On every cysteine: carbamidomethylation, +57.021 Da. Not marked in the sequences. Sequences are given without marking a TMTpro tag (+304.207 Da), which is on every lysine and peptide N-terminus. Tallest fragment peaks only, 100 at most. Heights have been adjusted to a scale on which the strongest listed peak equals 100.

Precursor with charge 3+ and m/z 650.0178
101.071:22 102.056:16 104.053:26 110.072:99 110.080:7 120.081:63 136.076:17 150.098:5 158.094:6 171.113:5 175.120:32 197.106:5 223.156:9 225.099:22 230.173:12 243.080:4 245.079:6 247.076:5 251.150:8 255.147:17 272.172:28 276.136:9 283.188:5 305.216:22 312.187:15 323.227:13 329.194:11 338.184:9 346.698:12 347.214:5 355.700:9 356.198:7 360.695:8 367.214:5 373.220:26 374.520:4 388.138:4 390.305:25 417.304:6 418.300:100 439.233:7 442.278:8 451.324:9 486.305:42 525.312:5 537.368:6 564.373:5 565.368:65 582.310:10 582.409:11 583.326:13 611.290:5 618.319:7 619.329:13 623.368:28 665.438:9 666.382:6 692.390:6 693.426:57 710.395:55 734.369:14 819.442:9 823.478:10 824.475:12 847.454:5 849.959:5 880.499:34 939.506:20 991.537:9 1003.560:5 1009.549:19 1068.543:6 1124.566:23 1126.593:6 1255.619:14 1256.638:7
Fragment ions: 101.071 -> imm. Q, 102.056 -> imm. E, 104.053 -> imm. M, 110.072 -> imm. H, 120.081 -> imm. F, 158.094 -> y(1)-NH3, 171.113 -> GL internal, 175.120 -> y(1), 223.156 -> HI-CO internal, 225.099 -> SH internal, 245.079 -> DE internal, 247.076 -> MD internal, 251.150 -> HI internal, 255.147 -> y(2)-NH3, 272.172 -> y(2), 276.136 -> FQ internal, 305.216 -> tag ion, 312.187 -> y(5)++, 338.184 -> LSH internal, 346.698 -> y(6)-H2O++, 355.700 -> y(6)++, 356.198 -> y(3)-NH3, 373.220 -> y(3), 390.305 -> a(1), 418.300 -> b(1), 439.233 -> SHIT internal, 486.305 -> y(4), 537.368 -> a(2), 565.368 -> b(2), 623.368 -> y(5), 665.438 -> a(3), 692.390 -> y(6)-H2O, 693.426 -> b(3), 710.395 -> y(6), 823.478 -> y(7), 824.475 -> b(4), 880.499 -> y(8), 939.506 -> b(5), 991.537 -> y(9)-H2O, 1009.549 -> y(9), 1068.543 -> b(6), 1124.566 -> y(10), 1255.619 -> y(11)
Possible peptides:
- IFQMDEGLSHITPR (secure, 99%)
Modified residues: only the fixed ones
Molecular formula: C80[13C]7H139N21[15N]2O25S
Theoretical neutral mass: 1947.0209 Da
Mass error: +5.5 ppm
Matched intensity: 80%
Cleavages seen: 13 of 13
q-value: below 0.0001
Protein: Ubiquitin carboxyl-terminal hydrolase 4 (Usp4, P35123)
Organism: Mus musculus
Precursor neutral mass: 1947.032 Da
Order taken from the database: none

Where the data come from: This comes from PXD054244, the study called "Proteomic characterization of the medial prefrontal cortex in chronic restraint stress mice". The biological material was derived from Mus musculus. Sample conditions: material: medial prefrontal cortex. Peptides were produced with trypsin as the protease. Mass spectrometer: Orbitrap Fusion Lumos.